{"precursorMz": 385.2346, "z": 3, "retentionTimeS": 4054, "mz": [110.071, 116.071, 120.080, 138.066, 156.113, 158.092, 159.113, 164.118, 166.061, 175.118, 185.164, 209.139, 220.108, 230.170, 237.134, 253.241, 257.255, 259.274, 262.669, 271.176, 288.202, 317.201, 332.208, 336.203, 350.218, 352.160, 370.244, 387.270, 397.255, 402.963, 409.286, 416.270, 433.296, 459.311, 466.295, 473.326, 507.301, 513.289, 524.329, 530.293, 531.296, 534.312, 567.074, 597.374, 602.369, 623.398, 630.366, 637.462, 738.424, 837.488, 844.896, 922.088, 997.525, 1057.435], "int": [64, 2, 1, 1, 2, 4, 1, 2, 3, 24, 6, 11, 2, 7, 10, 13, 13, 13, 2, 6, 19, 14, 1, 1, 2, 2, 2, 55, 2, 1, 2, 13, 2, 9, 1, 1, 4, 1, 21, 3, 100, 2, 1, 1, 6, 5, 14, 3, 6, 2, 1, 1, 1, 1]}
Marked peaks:
- 175.12: y1 +R
- 387.27: y3 +IV
- 524.33: y4 +H
- 262.67: y4²⁺
- 837.49: y7 +IEA
- 317.20: b1 +[+229.1629]-S
- 630.37: b4 +IEA
- 158.09: y1-NH3
- 370.24: y3-NH3
- 507.30: y4-NH3
- 602.37: a4
- 350.22: internal HIV
- 110.07: Imm-H
- 230.17: cleaved tag
Hits: {"[+229.1629]-SIEAHIVR": "moderate", "[+229.1629]-SIEAHVIR": "very weak"}
Two adjacent residues could be the other way round.
Measured neutral mass: 1152.682 Da

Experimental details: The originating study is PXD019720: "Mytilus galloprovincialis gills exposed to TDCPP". Derived from Mytilus galloprovincialis. Recorded for this sample: run type: fraction series; material: gills; mixed conditions: control, solvent control (acetone) and TDCPP 10 µg/L at 7 and 28 days; extract: high pH reversed-phase peptide fraction; fraction: fraction 7. Digestion: trypsin. Mass spectrometer used: LTQ Orbitrap Elite.